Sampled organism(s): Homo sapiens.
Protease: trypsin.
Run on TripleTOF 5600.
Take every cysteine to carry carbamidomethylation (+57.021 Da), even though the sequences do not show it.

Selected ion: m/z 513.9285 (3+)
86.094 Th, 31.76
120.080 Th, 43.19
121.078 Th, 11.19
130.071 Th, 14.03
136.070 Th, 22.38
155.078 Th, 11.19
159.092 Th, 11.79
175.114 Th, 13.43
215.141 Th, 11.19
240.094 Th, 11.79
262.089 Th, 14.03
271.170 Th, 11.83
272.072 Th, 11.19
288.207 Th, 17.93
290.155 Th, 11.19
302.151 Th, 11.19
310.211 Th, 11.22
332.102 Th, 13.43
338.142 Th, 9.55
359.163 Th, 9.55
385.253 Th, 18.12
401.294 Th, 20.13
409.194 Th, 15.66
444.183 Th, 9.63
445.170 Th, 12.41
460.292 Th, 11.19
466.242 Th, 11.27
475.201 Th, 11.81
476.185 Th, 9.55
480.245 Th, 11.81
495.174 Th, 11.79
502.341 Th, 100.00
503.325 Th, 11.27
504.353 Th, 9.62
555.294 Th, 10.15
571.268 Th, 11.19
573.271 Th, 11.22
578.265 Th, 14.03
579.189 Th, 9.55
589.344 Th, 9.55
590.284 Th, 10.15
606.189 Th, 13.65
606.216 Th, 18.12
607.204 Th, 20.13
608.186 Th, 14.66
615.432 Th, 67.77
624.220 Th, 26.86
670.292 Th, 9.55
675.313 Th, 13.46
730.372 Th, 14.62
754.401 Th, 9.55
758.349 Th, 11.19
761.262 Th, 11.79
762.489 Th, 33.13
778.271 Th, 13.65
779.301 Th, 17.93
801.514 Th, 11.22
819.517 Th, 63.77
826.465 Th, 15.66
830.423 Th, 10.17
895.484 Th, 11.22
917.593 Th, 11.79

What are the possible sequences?
ECGNYPGFLTILR, probability 0.99

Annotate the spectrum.
502.341 (y4), 615.432 (y5), 819.517 (y7), 120.080 (imm. F), 762.489 (y6), 624.220 (b5), 401.294 (y3), 606.216 (b5-H2O), 288.207 (y2), 262.089 (a2), 495.174 (int. CGNY), 761.262 (b7-NH3), 801.514 (y7-H2O), 272.072 (b2-H2O)

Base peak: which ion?
mz=502.341; ion=y4; description=the last 4 residues (TILR), charge 1+

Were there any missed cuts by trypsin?
No.